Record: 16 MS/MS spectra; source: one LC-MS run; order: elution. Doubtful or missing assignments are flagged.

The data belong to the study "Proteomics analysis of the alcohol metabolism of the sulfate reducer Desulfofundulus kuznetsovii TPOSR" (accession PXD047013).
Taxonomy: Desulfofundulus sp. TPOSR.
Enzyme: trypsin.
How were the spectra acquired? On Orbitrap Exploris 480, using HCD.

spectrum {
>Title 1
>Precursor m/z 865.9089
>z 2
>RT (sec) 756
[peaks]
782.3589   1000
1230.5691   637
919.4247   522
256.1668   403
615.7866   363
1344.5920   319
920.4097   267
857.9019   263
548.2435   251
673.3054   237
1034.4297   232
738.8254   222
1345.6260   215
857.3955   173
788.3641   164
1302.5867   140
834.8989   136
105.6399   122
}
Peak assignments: nothing assigned
Suggested sequence: no reliable match

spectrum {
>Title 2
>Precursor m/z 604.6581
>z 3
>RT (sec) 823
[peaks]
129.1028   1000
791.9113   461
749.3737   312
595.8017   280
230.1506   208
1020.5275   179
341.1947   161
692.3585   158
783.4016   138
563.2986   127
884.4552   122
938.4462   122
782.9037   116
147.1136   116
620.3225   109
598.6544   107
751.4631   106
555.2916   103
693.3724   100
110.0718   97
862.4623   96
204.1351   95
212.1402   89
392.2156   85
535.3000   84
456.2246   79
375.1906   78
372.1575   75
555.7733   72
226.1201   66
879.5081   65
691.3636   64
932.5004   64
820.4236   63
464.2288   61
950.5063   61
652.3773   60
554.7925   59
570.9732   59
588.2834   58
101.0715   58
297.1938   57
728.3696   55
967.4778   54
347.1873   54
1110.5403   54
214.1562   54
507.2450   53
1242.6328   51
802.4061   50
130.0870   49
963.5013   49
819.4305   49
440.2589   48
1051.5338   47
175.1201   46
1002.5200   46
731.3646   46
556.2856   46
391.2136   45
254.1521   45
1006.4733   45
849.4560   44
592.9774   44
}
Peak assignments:
| m/z | ion |
|---|---|
| 147.1136 | y1 |
| 204.1351 | y2 |
| 341.1947 | y3 |
| 456.2246 | y4 |
| 555.2916 | y5 |
| 692.3585 | y6 |
| 749.3737 | y7 |
| 375.1906 | y7^2 |
| 862.4623 | y8 |
| 963.5013 | y9 |
| 1020.5275 | y10 |
| 791.9113 | y15^2 |
| 570.9732 | y16^3 |
| 230.1506 | b2 |
| 693.3724 | b6 |
| 347.1873 | b6^2 |
| 849.4560 | b8 |
| 950.5063 | b9 |
| 129.1028 | y1-H2O |
| 130.0870 | y1-NH3 |
| 731.3646 | y7-H2O |
| 1002.5200 | y10-H2O |
| 782.9037 | y15-H2O^2 |
| 783.4016 | y15-NH3^2 |
| 212.1402 | b2-H2O |
| 932.5004 | b9-H2O |
| 598.6544 | parent-H2O^3 |
| 464.2288 | internal PH(ox)VN |
| 563.2986 | internal PH(ox)VNV |
| 620.3225 | internal PH(ox)VNVG |
| 110.0718 | Imm-H |
Suggested sequence: TKPH(ox)VNVGTIGHVDHGK
ID confidence: low
Other contenders: TKP(ox)HVNVGTIGHVDHGK (very low)
The doubt is over which residue is modified.

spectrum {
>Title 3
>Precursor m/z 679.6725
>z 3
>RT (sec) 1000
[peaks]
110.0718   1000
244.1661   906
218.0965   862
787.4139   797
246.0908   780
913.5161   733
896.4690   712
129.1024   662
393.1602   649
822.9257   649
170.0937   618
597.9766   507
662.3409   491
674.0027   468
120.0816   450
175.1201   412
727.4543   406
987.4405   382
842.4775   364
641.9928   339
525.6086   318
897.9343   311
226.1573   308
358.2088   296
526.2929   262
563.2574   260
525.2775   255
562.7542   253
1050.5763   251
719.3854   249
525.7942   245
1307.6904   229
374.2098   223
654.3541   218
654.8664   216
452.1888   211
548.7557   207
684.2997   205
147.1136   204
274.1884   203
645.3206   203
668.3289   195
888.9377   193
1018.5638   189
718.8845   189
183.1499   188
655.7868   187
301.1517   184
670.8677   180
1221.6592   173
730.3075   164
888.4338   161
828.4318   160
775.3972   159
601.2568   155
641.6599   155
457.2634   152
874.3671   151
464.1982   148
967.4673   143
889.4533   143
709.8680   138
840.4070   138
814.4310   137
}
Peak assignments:
| m/z | ion |
|---|---|
| 147.1136 | y1 |
| 244.1661 | y2 |
| 358.2088 | y3 |
| 727.4543 | y7 |
| 842.4775 | y8 |
| 913.5161 | y9 |
| 457.2634 | y9^2 |
| 1050.5763 | y10 |
| 525.7942 | y10^2 |
| 1307.6904 | y13 |
| 654.3541 | y13^2 |
| 718.8845 | y14^2 |
| 787.4139 | y15^2 |
| 822.9257 | y16^2 |
| 896.4690 | y17^2 |
| 597.9766 | y17^3 |
| 641.6599 | y18^3 |
| 246.0908 | b2 |
| 393.1602 | b3 |
| 464.1982 | b4 |
| 601.2568 | b5 |
| 730.3075 | b6 |
| 874.3671 | b8 |
| 987.4405 | b9 |
| 562.7542 | b10^2 |
| 655.7868 | b12^2 |
| 684.2997 | b13^2 |
| 840.4070 | b16^2 |
| 129.1024 | y1-H2O |
| 226.1573 | y2-H2O |
| 709.8680 | y14-H2O^2 |
| 814.4310 | y16-NH3^2 |
| 888.4338 | b17-H2O^2 |
| 218.0965 | a2 |
| 674.0027 | parent-NH3^3 |
| 110.0718 | Imm-H |
| 120.0816 | Imm-F |
| 526.2929 | y10^2+i |
| 563.2574 | b10^2+i |
| 641.9928 | y18^3+i |
| 719.3854 | y14^2+i |
| 888.9377 | b17-H2O^2+i |
Suggested sequence: NMFAHESGIHADGALKNPK
ID confidence: high

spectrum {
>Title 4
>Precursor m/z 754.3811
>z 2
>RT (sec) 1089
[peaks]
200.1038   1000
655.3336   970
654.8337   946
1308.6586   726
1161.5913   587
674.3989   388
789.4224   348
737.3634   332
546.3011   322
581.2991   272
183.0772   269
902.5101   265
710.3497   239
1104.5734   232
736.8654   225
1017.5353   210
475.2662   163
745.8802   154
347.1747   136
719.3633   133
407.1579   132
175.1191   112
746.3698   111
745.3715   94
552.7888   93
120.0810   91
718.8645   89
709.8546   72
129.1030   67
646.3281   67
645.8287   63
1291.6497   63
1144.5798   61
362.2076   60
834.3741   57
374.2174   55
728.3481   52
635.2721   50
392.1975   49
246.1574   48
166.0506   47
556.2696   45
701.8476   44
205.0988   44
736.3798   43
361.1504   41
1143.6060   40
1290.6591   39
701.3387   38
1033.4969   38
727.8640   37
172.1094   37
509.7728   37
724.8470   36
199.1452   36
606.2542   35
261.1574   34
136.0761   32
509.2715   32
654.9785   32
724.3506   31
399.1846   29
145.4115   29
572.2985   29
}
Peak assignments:
| m/z | ion |
|---|---|
| 175.1191 | y1 |
| 246.1574 | y2 |
| 374.2174 | y3 |
| 475.2662 | y4 |
| 546.3011 | y5 |
| 674.3989 | y6 |
| 789.4224 | y7 |
| 902.5101 | y8 |
| 1017.5353 | y9 |
| 509.2715 | y9^2 |
| 1104.5734 | y10 |
| 552.7888 | y10^2 |
| 1161.5913 | y11 |
| 581.2991 | y11^2 |
| 1308.6586 | y12 |
| 654.8337 | y12^2 |
| 718.8645 | y13^2 |
| 200.1038 | b2 |
| 347.1747 | b3 |
| 606.2542 | b6 |
| 834.3741 | b8 |
| 1033.4969 | b10 |
| 572.2985 | y11-H2O^2 |
| 1290.6591 | y12-H2O |
| 645.8287 | y12-H2O^2 |
| 709.8546 | y13-H2O^2 |
| 710.3497 | y13-NH3^2 |
| 183.0772 | b2-NH3 |
| 172.1094 | a2 |
| 745.3715 | parent-H2O^2 |
| 205.0988 | internal FG |
| 407.1579 | internal FGSD |
| 120.0810 | Imm-F |
| 509.7728 | y9^2+i |
| 646.3281 | y12-H2O^2+i |
| 655.3336 | y12^2+i |
| 719.3633 | y13^2+i |
Suggested sequence: AQFGSDLDKATQAR
ID confidence: high

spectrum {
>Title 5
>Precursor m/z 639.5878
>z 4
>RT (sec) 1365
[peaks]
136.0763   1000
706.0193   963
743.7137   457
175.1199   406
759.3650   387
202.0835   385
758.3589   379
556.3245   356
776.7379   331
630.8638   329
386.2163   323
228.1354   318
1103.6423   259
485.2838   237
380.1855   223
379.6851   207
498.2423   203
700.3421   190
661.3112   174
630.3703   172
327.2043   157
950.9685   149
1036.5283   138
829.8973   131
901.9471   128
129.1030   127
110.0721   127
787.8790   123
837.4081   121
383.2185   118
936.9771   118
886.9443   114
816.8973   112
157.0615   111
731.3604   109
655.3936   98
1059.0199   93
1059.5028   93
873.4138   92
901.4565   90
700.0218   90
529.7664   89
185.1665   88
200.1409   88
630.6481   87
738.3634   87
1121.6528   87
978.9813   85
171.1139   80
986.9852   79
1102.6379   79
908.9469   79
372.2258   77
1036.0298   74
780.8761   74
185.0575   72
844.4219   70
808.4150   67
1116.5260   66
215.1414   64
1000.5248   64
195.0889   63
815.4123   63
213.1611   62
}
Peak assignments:
| m/z | ion |
|---|---|
| 175.1199 | y1 |
| 386.2163 | y4 |
| 485.2838 | y5 |
| 556.3245 | y6 |
| 655.3936 | y7 |
| 706.0193 | y20^3 |
| 743.7137 | y21^3 |
| 776.7379 | y22^3 |
| 228.1354 | b3 |
| 327.2043 | b4 |
| 808.4150 | b15^2 |
| 901.4565 | b17^2 |
| 950.9685 | b18^2 |
| 1000.5248 | b19^2 |
| 1036.0298 | b20^2 |
| 1116.5260 | b11-NH3 |
| 200.1409 | a3 |
| 1036.5283 | b20^2+i |
Suggested sequence: GGIVLPETAKEKPQEGEVVAVGPGR + a potassium ion in place of a proton (+37.956 Da) (site open)
ID confidence: low

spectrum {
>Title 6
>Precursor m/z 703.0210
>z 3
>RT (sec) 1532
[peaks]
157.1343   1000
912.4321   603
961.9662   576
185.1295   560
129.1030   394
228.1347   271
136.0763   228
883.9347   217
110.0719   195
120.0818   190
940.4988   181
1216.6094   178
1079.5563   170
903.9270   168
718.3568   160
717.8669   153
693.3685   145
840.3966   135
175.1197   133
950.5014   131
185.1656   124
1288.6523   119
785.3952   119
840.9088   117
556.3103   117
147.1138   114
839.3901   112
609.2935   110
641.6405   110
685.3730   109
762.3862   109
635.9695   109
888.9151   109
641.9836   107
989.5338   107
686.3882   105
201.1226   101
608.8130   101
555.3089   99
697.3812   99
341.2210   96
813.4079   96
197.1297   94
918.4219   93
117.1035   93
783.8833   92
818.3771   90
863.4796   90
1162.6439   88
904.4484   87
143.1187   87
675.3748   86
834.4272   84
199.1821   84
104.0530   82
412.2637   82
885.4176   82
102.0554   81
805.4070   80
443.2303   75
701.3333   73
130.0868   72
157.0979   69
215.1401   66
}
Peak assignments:
| m/z | ion |
|---|---|
| 147.1138 | y1 |
| 556.3103 | y6 |
| 693.3685 | y7 |
| 863.4796 | y9 |
| 950.5014 | y10 |
| 1079.5563 | y11 |
| 1216.6094 | y12 |
| 608.8130 | y12^2 |
| 717.8669 | y14^2 |
| 840.3966 | y16^2 |
| 883.9347 | y17^2 |
| 912.4321 | y18^2 |
| 961.9662 | y19^2 |
| 185.1295 | b2 |
| 341.2210 | b4 |
| 888.9151 | b18^2 |
| 129.1030 | y1-H2O |
| 130.0868 | y1-NH3 |
| 903.9270 | y18-NH3^2 |
| 157.1343 | a2 |
| 157.0979 | internal VG |
| 102.0554 | Imm-E |
| 104.0530 | Imm-M |
| 110.0719 | Imm-H |
| 120.0818 | Imm-F |
Suggested sequence: AIVGSNMFAHESGIHAD(-h2o)GALK
ID confidence: fairly high

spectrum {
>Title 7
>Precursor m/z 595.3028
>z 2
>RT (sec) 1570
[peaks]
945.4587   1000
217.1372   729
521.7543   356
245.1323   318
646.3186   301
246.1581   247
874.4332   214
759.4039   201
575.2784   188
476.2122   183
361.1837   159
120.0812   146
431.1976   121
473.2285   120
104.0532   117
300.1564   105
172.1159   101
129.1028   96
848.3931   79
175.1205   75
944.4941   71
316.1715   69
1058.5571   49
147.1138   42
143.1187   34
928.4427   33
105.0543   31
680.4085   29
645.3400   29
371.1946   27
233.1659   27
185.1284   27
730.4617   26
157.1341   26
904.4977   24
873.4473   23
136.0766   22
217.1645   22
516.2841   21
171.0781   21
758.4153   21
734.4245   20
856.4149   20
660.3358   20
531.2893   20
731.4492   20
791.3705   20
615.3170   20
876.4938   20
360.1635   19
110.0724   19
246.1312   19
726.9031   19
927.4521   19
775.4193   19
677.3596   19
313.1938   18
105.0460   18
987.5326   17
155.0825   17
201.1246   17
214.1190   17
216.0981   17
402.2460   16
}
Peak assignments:
| m/z | ion |
|---|---|
| 175.1205 | y1 |
| 246.1581 | y2 |
| 361.1837 | y3 |
| 476.2122 | y4 |
| 575.2784 | y5 |
| 646.3186 | y6 |
| 759.4039 | y7 |
| 874.4332 | y8 |
| 945.4587 | y9 |
| 473.2285 | y9^2 |
| 1058.5571 | y10 |
| 245.1323 | b2 |
| 316.1715 | b3 |
| 431.1976 | b4 |
| 615.3170 | b6 |
| 371.1946 | y7-H2O^2 |
| 856.4149 | y8-H2O |
| 927.4521 | y9-H2O |
| 928.4427 | y9-NH3 |
| 217.1372 | a2 |
| 157.1341 | internal LA-CO |
| 185.1284 | internal LA |
| 300.1564 | internal LAD |
| 104.0532 | Imm-M |
Suggested sequence: MLADLAVN(deam)DAR
ID confidence: high

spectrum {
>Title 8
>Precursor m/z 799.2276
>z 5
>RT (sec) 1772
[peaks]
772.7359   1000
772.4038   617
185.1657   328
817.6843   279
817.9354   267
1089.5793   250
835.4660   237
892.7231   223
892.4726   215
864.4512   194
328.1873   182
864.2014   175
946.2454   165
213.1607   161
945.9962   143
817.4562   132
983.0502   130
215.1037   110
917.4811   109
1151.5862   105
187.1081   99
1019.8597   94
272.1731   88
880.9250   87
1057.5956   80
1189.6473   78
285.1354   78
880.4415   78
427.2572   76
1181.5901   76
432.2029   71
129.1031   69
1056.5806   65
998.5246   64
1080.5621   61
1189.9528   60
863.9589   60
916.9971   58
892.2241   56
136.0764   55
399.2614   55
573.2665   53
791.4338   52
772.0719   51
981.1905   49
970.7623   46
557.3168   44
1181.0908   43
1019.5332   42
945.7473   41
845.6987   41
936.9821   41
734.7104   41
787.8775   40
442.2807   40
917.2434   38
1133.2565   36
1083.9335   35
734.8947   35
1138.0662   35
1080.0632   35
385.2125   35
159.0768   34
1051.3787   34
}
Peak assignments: nothing assigned
Suggested sequence: no confident match

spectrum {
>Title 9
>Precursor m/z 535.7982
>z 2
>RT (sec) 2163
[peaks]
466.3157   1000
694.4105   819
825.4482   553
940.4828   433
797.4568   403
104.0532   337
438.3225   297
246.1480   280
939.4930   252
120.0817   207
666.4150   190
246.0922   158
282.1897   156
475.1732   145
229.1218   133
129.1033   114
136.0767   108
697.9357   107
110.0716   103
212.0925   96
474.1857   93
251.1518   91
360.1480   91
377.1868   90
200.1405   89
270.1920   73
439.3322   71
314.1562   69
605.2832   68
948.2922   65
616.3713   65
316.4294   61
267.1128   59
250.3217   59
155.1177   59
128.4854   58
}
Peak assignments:
| m/z | ion |
|---|---|
| 246.1480 | y2 |
| 377.1868 | y3 |
| 605.2832 | y5 |
| 270.1920 | b2 |
| 466.3157 | b4 |
| 282.1897 | b5^2 |
| 694.4105 | b6 |
| 825.4482 | b7 |
| 939.4930 | b8 |
| 229.1218 | y2-NH3 |
| 438.3225 | a4 |
| 666.4150 | a6 |
| 797.4568 | a7 |
| 246.0922 | internal MN |
| 474.1857 | internal PMMN |
| 104.0532 | Imm-M |
Suggested sequence: RLPVPMMNI
ID confidence: high

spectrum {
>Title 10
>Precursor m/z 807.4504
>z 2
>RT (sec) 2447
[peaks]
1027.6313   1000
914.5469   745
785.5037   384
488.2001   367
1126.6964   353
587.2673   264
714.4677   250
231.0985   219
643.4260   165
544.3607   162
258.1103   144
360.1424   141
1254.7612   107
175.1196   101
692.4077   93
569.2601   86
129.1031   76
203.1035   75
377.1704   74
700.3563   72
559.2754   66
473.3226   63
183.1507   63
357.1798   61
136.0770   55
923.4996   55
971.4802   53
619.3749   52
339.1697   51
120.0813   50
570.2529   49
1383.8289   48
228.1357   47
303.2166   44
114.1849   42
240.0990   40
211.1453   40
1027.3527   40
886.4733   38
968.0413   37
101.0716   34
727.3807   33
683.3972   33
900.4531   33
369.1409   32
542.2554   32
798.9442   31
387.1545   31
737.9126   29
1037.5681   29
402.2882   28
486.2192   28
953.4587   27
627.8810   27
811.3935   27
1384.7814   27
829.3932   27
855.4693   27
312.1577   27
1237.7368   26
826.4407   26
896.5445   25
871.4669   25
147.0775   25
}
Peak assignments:
| m/z | ion |
|---|---|
| 175.1196 | y1 |
| 303.2166 | y2 |
| 402.2882 | y3 |
| 473.3226 | y4 |
| 544.3607 | y5 |
| 643.4260 | y6 |
| 714.4677 | y7 |
| 785.5037 | y8 |
| 914.5469 | y9 |
| 1027.6313 | y10 |
| 1126.6964 | y11 |
| 1254.7612 | y12 |
| 627.8810 | y12^2 |
| 692.4077 | y13^2 |
| 231.0985 | b2 |
| 360.1424 | b3 |
| 488.2001 | b4 |
| 587.2673 | b5 |
| 700.3563 | b6 |
| 829.3932 | b7 |
| 971.4802 | b9 |
| 896.5445 | y9-H2O |
| 1237.7368 | y12-NH3 |
| 619.3749 | y12-NH3^2 |
| 683.3972 | y13-H2O^2 |
| 569.2601 | b5-H2O |
| 811.3935 | b7-H2O |
| 953.4587 | b9-H2O |
| 203.1035 | a2 |
| 559.2754 | a5 |
| 798.9442 | parent-NH3^2 |
| 228.1357 | internal QV |
| 240.0990 | internal EQ-H2O |
| 258.1103 | internal EQ |
| 339.1697 | internal EQV-H2O |
| 357.1798 | internal EQV |
| 369.1409 | internal EEQ-H2O |
| 387.1545 | internal EEQ |
| 486.2192 | internal EEQV |
| 101.0716 | Imm-Q |
Suggested sequence: TEEQVIEAAVAAVKR
ID confidence: high

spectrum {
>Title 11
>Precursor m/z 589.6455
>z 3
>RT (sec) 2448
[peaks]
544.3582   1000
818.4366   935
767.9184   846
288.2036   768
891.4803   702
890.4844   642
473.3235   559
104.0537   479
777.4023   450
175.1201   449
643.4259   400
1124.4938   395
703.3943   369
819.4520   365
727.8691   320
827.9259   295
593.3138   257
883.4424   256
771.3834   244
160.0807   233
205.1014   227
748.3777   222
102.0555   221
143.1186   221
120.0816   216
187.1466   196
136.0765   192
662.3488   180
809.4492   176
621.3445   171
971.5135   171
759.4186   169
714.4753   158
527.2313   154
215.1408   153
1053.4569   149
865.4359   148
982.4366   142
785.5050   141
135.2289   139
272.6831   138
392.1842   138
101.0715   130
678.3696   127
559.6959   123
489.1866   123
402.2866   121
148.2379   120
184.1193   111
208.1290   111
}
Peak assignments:
| m/z | ion |
|---|---|
| 175.1201 | y1 |
| 402.2866 | y3 |
| 473.3235 | y4 |
| 544.3582 | y5 |
| 272.6831 | y5^2 |
| 643.4259 | y6 |
| 714.4753 | y7 |
| 785.5050 | y8 |
| 703.3943 | y13^2 |
| 767.9184 | y14^2 |
| 818.4366 | y15^2 |
| 1053.4569 | b9 |
| 1124.4938 | b10 |
| 205.1014 | a2 |
| 101.0715 | Imm-Q |
| 102.0555 | Imm-E |
| 104.0537 | Imm-M |
Suggested sequence: MTEEQVIEAAVAAVKR + a sodium ion in place of a proton (+21.982 Da) (site open)
ID confidence: fairly high

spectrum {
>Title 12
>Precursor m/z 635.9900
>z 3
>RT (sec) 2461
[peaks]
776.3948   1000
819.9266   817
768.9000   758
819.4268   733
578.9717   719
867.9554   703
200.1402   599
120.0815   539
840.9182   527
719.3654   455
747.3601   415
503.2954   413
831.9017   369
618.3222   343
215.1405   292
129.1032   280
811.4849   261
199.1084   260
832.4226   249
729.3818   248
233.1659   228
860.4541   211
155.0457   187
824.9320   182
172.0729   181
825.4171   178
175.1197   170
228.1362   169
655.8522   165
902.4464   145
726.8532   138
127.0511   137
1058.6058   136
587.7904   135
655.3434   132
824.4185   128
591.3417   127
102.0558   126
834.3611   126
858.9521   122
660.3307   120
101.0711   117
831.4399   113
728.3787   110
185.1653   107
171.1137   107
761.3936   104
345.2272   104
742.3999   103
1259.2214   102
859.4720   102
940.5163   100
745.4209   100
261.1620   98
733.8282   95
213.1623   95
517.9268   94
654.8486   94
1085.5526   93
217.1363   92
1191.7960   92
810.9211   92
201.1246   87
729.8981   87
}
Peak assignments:
| m/z | ion |
|---|---|
| 175.1197 | y1 |
| 345.2272 | y3 |
| 503.2954 | y5 |
| 618.3222 | y6 |
| 747.3601 | y7 |
| 860.4541 | y8 |
| 654.8486 | y12^2 |
| 719.3654 | y13^2 |
| 768.9000 | y14^2 |
| 819.4268 | y15^2 |
| 867.9554 | y16^2 |
| 578.9717 | y16^3 |
| 172.0729 | b2 |
| 834.3611 | b8 |
| 810.9211 | y15-NH3^2 |
| 858.9521 | y16-H2O^2 |
| 155.0457 | b2-NH3 |
| 102.0558 | Imm-E |
| 819.9266 | y15^2+i |
Suggested sequence: GNPTVEVDVLLEDGTLGR, carrying a sodium ion in place of a proton (+21.982 Da) at an undetermined site
ID confidence: fairly high

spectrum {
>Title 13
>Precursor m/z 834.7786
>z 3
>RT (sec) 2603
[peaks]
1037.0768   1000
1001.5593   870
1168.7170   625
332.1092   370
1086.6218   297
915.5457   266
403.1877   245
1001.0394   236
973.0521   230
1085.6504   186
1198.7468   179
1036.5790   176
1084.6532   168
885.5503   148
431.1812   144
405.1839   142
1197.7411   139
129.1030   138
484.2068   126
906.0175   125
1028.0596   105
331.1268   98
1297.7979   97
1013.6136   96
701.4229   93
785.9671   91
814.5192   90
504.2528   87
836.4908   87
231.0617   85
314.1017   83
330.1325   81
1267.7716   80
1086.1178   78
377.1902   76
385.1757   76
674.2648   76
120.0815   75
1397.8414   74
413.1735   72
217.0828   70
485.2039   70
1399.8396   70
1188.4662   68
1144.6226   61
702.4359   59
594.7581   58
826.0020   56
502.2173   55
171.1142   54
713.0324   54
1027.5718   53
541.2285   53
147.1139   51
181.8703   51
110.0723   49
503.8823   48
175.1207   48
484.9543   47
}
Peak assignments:
| m/z | ion |
|---|---|
| 147.1139 | y1 |
| 701.4229 | y6 |
| 814.5192 | y7 |
| 885.5503 | y8 |
| 1013.6136 | y9 |
| 1084.6532 | y10 |
| 1197.7411 | y11 |
| 1397.8414 | y13 |
| 1001.0394 | y20^2 |
| 1036.5790 | y21^2 |
| 1086.1178 | y22^2 |
| 217.0828 | b2 |
| 332.1092 | b3 |
| 431.1812 | b4 |
| 502.2173 | b5 |
| 674.2648 | b7 |
| 129.1030 | y1-H2O |
| 906.0175 | y18-H2O^2 |
| 1027.5718 | y21-H2O^2 |
| 1028.0596 | y21-NH3^2 |
| 314.1017 | b3-H2O |
| 413.1735 | b4-H2O |
| 484.2068 | b5-H2O |
| 541.2285 | b6-H2O |
| 330.1325 | internal N(deam)DV |
| 331.1268 | internal GDGT |
| 1085.6504 | y10+i |
| 1198.7468 | y11+i |
Suggested sequence: TN(deam)DVAGDGTTTATVLAQAIVREGLK
ID confidence: high

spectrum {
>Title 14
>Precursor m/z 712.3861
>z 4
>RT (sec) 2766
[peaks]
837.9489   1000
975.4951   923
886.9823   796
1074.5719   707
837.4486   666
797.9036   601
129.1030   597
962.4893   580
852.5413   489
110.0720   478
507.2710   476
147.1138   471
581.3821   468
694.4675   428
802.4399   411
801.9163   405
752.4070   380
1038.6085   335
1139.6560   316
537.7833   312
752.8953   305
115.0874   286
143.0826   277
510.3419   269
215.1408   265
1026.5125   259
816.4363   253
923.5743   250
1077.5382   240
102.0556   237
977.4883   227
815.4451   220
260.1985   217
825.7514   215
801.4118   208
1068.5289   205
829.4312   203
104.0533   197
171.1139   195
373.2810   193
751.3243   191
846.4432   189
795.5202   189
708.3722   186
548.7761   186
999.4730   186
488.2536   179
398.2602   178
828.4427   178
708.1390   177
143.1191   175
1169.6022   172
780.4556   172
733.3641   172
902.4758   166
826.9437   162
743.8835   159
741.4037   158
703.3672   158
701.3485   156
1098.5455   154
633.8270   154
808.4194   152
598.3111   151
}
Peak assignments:
| m/z | ion |
|---|---|
| 147.1138 | y1 |
| 260.1985 | y2 |
| 373.2810 | y3 |
| 510.3419 | y4 |
| 581.3821 | y5 |
| 694.4675 | y6 |
| 795.5202 | y7 |
| 398.2602 | y7^2 |
| 852.5413 | y8 |
| 923.5743 | y9 |
| 1038.6085 | y10 |
| 1139.6560 | y11 |
| 752.4070 | y14^2 |
| 801.9163 | y15^2 |
| 837.4486 | y16^2 |
| 886.9823 | y17^2 |
| 143.0826 | b2 |
| 507.2710 | b5 |
| 733.3641 | b7 |
| 846.4432 | b8 |
| 975.4951 | b9 |
| 488.2536 | b9^2 |
| 1074.5719 | b10 |
| 537.7833 | b10^2 |
| 797.9036 | b15^2 |
| 962.4893 | b18^2 |
| 1026.5125 | b20^2 |
| 129.1030 | y1-H2O |
| 743.8835 | y14-NH3^2 |
| 828.4427 | b8-H2O |
| 829.4312 | b8-NH3 |
| 1068.5289 | b21-NH3^2 |
| 115.0874 | a2 |
| 708.1390 | parent-NH3^4 |
| 143.1191 | internal VA-CO |
| 171.1139 | internal VA |
| 215.1408 | internal LT |
| 102.0556 | Imm-E |
| 110.0720 | Imm-H |
| 837.9489 | y16^2+i |
Suggested sequence: AALNHPELEVVAVNDLTDAGTLAHLLK + a sodium ion in place of a proton (+21.982 Da) (site open)
ID confidence: fairly high

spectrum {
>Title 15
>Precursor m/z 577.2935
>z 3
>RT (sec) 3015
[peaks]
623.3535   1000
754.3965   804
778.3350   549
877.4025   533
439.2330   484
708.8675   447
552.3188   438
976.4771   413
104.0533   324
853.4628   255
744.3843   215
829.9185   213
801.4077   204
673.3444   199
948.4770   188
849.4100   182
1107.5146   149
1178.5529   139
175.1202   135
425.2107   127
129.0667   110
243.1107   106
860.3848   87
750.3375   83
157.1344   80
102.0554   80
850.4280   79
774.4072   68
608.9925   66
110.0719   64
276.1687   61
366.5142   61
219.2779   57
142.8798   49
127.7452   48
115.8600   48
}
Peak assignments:
| m/z | ion |
|---|---|
| 175.1202 | y1 |
| 276.1687 | y2 |
| 439.2330 | y3 |
| 552.3188 | y4 |
| 623.3535 | y5 |
| 754.3965 | y6 |
| 853.4628 | y7 |
| 673.3444 | y11^2 |
| 708.8675 | y12^2 |
| 744.3843 | y13^2 |
| 801.4077 | y14^2 |
| 829.9185 | y15^2 |
| 129.0667 | b2 |
| 243.1107 | b3 |
| 778.3350 | b8 |
| 877.4025 | b9 |
| 976.4771 | b10 |
| 1107.5146 | b11 |
| 1178.5529 | b12 |
| 860.3848 | b9-NH3 |
| 849.4100 | a9 |
| 948.4770 | a10 |
| 102.0554 | Imm-E |
| 104.0533 | Imm-M |
Suggested sequence: AGNAALEEVVMALYTR with a sodium ion in place of a proton (+21.982 Da); the site is not settled
ID confidence: fairly high

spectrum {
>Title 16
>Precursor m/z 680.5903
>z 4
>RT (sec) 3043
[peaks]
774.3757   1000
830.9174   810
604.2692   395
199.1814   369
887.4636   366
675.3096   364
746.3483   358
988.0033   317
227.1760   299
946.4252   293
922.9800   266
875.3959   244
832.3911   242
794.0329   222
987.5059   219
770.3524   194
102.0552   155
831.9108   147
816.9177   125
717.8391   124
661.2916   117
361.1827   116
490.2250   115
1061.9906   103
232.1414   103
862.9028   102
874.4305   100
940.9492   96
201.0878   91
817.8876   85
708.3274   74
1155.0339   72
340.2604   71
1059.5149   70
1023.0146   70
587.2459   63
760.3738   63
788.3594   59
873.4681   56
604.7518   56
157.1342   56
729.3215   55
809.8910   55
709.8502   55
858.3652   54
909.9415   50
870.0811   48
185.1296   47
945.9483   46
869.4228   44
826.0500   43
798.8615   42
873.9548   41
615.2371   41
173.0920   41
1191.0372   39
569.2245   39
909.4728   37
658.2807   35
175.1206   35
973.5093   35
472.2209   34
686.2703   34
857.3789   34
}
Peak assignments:
| m/z | ion |
|---|---|
| 175.1206 | y1 |
| 232.1414 | y2 |
| 361.1827 | y3 |
| 490.2250 | y4 |
| 604.2692 | y5 |
| 675.3096 | y6 |
| 746.3483 | y7 |
| 875.3959 | y8 |
| 946.4252 | y9 |
| 1059.5149 | y10 |
| 798.8615 | y15^2 |
| 862.9028 | y16^2 |
| 940.9492 | y18^2 |
| 1061.9906 | y21^2 |
| 1155.0339 | y23^2 |
| 227.1760 | b2 |
| 340.2604 | b3 |
| 472.2209 | y4-H2O |
| 587.2459 | y5-NH3 |
| 658.2807 | y6-NH3 |
| 729.3215 | y7-NH3 |
| 857.3789 | y8-H2O |
| 858.3652 | y8-NH3 |
| 661.2916 | y12-H2O^2 |
| 199.1814 | a2 |
| 102.0552 | Imm-E |
Suggested sequence: ILLAGEGGQGVQSVAEILAEAANEEGR, carrying a calcium ion in place of two protons (+37.947 Da) at an undetermined site
ID confidence: low
Other contenders: ILLAGEGGQGVQSVAEIIAEAANEEGR with a calcium ion in place of two protons (+37.947 Da) (unlocalised) (low)
The I/L forms fit the peaks equally well.